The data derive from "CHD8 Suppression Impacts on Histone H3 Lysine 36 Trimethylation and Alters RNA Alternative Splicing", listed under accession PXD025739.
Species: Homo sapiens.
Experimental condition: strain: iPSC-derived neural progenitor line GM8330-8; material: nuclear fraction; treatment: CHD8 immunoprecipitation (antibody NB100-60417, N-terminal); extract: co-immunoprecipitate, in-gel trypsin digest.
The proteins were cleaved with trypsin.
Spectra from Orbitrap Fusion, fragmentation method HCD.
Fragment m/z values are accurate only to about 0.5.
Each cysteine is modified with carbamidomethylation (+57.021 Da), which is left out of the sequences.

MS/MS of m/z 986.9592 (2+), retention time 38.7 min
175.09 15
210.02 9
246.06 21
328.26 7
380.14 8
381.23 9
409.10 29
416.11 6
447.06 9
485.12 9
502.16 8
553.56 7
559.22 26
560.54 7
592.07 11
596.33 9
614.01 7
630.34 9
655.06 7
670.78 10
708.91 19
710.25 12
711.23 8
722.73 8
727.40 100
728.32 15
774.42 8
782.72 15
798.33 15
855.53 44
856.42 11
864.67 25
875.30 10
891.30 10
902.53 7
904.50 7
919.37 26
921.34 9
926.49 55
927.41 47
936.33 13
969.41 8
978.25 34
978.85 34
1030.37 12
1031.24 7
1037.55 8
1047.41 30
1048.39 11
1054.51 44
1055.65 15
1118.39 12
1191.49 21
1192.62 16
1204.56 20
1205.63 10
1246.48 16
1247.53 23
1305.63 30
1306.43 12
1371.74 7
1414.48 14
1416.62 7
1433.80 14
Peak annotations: 175.09 -> y1 +R, 559.22 -> y5, 630.34 -> y6 +A, 727.40 -> y7 +P, 798.33 -> y8 +A, 855.53 -> y9 +G, 926.49 -> y10 +A, 1054.51 -> y11 +Q, 1191.49 -> y12 +H, 596.33 -> y12^2, 1305.63 -> y13 +N, 1433.80 -> y14 +Q, 864.67 -> y16^2 +YM, 921.34 -> y17^2 +N, 246.06 -> b2 +MN, 409.10 -> b3 +Y, 919.37 -> b7, 1047.41 -> b8 +Q, 1118.39 -> b9 +A, 1246.48 -> b11 +GA, 1414.48 -> b13 +PA, 1037.55 -> y11-NH3, 1416.62 -> y14-NH3, 1030.37 -> b8-NH3, 381.23 -> a3, 891.30 -> a7, 978.25 -> precursor-H2O^2, 978.85 -> precursor-NH3^2, 728.32 -> y7+i, 856.42 -> y9+i, 1031.24 -> b8-NH3+i, 1048.39 -> b8+i, 1055.65 -> y11+i, 1192.62 -> y12+i
Putative peptide: MNYMQNHQAGAPAPSLSR
Match probability: 99%
PTMs: none; Molecular formula: C82H129N27O26S2; Monoisotopic mass: 1971.9043 Da; Precursor error: -0.3 ppm; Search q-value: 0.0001; Protein: Chromodomain-helicase-DNA-binding protein 8 (CHD8, Q9HCK8); Location: 1962-1979; Organism: Homo sapiens; Measured neutral mass: 1971.904 Da